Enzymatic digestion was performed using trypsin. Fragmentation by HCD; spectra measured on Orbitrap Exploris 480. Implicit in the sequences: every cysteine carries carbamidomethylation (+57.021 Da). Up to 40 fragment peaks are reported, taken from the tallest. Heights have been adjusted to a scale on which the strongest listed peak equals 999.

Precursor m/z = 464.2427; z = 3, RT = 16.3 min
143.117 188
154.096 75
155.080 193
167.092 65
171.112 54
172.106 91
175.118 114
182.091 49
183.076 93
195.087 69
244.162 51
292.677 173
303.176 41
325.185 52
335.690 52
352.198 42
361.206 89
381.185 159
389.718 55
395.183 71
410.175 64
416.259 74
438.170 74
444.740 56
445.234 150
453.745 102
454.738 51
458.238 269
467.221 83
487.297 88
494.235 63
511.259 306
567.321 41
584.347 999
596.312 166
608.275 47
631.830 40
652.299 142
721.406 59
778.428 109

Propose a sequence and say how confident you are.
QAGLDQGHPALQR (99%)

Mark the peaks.
584.347: y5+; 511.259: y9++; 458.238: prec-H2O+++; 143.117: internal GL-CO; 292.677: y5++; 596.312: y11++; 445.234: y8-NH3++; 652.299: b7-H2O+; 175.118: y1+; 778.428: y7+; 453.745: y8++; 183.076: b2-NH3+; 172.106: a2+; 361.206: y6++; 487.297: y4+; 467.221: b5-H2O+; 438.170: internal DQGH; 416.259: y3+; 395.183: b8-H2O++; 195.087: internal GH; 167.092: internal GH-CO; 721.406: y6+; 389.718: y7++; 171.112: internal GL; 182.091: b2-H2O+; 352.198: b4-H2O+; 303.176: y2+; 567.321: y5-NH3+; 631.830: y12++

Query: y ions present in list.
y1, y2, y3, y4, y5, y6, y7, y8, y9, y11 and y12.

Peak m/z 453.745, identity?
Assignment for m/z 453.745: y8++, i.e. the last 8 residues (QGHPALQR), charge 2+.